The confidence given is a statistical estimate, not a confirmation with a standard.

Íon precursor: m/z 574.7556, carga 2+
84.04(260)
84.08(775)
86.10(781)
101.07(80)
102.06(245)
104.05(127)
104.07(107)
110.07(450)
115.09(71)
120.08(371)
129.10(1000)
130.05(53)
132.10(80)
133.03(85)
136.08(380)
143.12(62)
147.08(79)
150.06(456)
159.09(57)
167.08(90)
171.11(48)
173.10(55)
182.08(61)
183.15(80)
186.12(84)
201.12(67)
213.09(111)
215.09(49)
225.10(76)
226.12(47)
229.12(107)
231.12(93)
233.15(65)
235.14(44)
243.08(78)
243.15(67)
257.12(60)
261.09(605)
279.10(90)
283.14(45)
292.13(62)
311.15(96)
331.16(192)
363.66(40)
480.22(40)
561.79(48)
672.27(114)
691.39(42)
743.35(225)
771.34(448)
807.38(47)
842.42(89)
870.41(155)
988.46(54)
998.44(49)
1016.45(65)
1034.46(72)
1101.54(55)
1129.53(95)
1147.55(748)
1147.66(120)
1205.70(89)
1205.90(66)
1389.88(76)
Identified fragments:
- 84.04: imm E-H2O
- 101.07: imm Q
- 102.06: imm E
- 104.05: imm M
- 110.07: imm H
- 136.08: imm Y
- 150.06: y1
- 261.09: y2-H2O
- 279.10: y2
- 292.13: b2
- 480.22: HENV internal
- 672.27: b5
- 743.35: a6
- 771.34: b6
- 842.42: a7
- 870.41: b7
Candidates, best first:
1) YQHENVVEM, probability 0.99
Theoretical neutral mass: 1147.4968 Da | Error: -0.1 ppm | Intensity explained: 36% | Backbone bonds with an ion: 5 of 8 | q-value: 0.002 | From protein: Serine/threonine-protein kinase PAK 4 (PAK4, O96013) | Protein's organism: Homo sapiens | Neutral mass: 1147.497 Da | Residues the ladder does not order: Y1-Q2, H3-N5

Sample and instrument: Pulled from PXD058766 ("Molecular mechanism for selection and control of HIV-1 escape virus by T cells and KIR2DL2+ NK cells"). Species listed for the study: Homo sapiens and Human immunodeficiency virus 1. HLA class I-peptide complexes immunoprecipitated with W6/32 from infected cells, acid-eluted, RP-HPLC pre-fractionated into odd/even pools; nanoLC C18 60 min gradient, Q Exactive HF-X DDA, HCD. Sample details: strain: CD4.221-C*12:02; material: B lymphoblastoid cells; treatment: HIV-1 NL4-3 PolV472A infection; genotype: virus Pol V472A mutant; time: 3 days post infection; extract: HLA class I peptides (W6/32 immunoprecipitation); fraction: odd fraction pool. Sample preparation did not include digestion with a protease.